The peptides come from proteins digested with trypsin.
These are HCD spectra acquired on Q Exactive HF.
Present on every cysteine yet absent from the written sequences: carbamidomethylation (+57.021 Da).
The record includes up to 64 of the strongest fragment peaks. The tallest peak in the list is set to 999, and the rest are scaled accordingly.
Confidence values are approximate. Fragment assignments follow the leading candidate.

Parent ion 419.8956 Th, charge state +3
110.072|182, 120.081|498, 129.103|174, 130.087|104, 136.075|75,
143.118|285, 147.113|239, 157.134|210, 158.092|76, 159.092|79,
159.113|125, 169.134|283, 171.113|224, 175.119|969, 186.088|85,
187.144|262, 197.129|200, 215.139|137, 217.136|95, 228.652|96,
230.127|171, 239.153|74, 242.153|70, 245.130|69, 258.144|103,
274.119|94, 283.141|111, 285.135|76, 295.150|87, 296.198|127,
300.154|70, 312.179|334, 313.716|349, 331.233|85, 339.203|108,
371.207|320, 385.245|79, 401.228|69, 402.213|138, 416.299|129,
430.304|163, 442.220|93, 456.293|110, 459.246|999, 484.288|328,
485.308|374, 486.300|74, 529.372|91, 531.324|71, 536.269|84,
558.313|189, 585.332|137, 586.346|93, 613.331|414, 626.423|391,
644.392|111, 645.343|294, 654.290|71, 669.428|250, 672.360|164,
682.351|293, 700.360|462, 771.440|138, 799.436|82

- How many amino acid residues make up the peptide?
  It has 10 residues.

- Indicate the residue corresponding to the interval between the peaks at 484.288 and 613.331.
  A residue mass of 129.043, that of glutamate (E), matches the observed gap of 129.043.

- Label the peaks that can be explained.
  459.246 y3; 175.119 y1; 120.081 b2-NH3(2+); 700.360 b6; 613.331 b5; 312.179 y2; 484.288 b4; 371.207 b3; 645.343 y5; 682.351 b6-H2O; 558.313 y4; 110.072 immonium H; 230.127 y3(2+); 771.440 a7; 585.332 a5; 456.293 a4; 442.220 y3-NH3; 295.150 y2-NH3; 799.436 b7; 158.092 y1-NH3; 285.135 FH internal; 239.153 b2-NH3

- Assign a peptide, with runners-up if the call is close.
  VRDLESVFHR
Confidence: confident
Another precursor seems to contribute: LTPVVLAK [z=2] - 147.113 y1; 215.139 b2; 331.233 y3; 430.304 y4; 529.372 y5; 626.423 y6